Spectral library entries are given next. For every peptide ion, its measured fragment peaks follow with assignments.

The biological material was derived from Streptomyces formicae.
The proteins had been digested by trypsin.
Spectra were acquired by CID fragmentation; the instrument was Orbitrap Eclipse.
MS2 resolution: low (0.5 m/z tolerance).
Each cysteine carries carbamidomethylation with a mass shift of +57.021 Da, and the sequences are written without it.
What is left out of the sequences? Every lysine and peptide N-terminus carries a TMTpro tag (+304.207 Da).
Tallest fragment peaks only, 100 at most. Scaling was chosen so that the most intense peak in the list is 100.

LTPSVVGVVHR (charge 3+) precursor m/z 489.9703
175.07 1
230.17 2
232.20 1
255.64 2
284.14 4 y5++
284.60 2
285.17 1
305.24 4
312.17 4 y2
313.25 2
323.28 2
333.73 8 y6++
334.26 3
343.26 6
343.67 2
352.09 3
352.52 2
358.07 3
358.61 1
369.18 2
376.32 3
377.15 4
388.24 7
392.18 2
392.70 13 b5-H2O++
393.28 10
397.65 3
411.12 10 y3
419.24 100
424.25 34
430.16 32
451.24 6
453.32 6
454.75 8
455.32 7
462.24 8
463.70 5
465.92 10
469.98 5
472.21 11
473.17 24
475.08 6
475.62 14 y9++
478.48 25
481.25 15
483.95 8 parent-H2O+++
484.36 8
504.39 3
508.34 3
508.84 2
509.89 1
510.36 5 y4
511.33 3
519.29 8 b2
526.01 3
531.04 2
531.53 6
533.16 2
534.63 2
546.87 2
552.09 1
552.41 2
567.29 29 y5
567.71 1
568.29 15
569.10 4
595.23 1
607.25 2
609.38 2
610.26 2
610.76 2
614.41 2
639.19 4
644.82 8
647.36 3 b10++
647.88 5
648.41 3
655.08 2
656.32 3
657.31 3
657.93 2
662.23 2
666.45 12 y6
667.38 6 y6 13C
670.33 2
685.37 9 b4-H2O
686.36 4 b4-H2O 13C
703.37 5 b4
704.37 3
716.33 2
717.41 2
719.61 1
736.30 1
802.49 11 b5
802.98 1
803.45 9
803.85 1
804.39 3
819.38 2
901.45 2
P(correct): 0.99

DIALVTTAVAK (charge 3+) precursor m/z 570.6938
246.12 2
256.18 1
268.09 2
311.14 2
323.25 3
327.13 1
341.17 2
345.12 2
355.10 2
373.12 5
383.18 4
388.32 4
397.27 1
401.18 10
408.77 3 b5++
440.24 7
450.19 5
451.31 88 y1
451.79 2
452.31 21
454.94 2
458.20 3
459.30 3 b6++
459.78 3
468.71 2
469.81 2
478.22 3
480.23 3
488.31 3
491.77 6
492.33 7
497.28 9 y7++
497.80 5
500.81 17 b7-H2O++
501.34 13
514.54 11
521.44 7
522.39 82 y2
523.32 25 y2 13C
535.32 17
536.32 100 b8-H2O++
536.86 72
537.42 16
543.34 11
545.28 26
545.96 33
553.26 42
558.78 10
559.22 13
561.76 7
594.89 76 b9++
595.40 84
595.94 17
603.37 3
604.20 1
620.41 1
621.48 42 y3
622.45 16 y3 13C
623.47 2
629.70 3
630.38 70 b10++
630.89 93
631.47 27
645.36 1
674.57 2
692.47 6 y4
693.41 3 y4 13C
717.46 2 b4
779.47 1
780.44 1
793.53 1
816.56 2 b5
831.47 1
867.51 1
917.60 1
918.65 1
923.51 1
981.55 1
P(correct): 0.99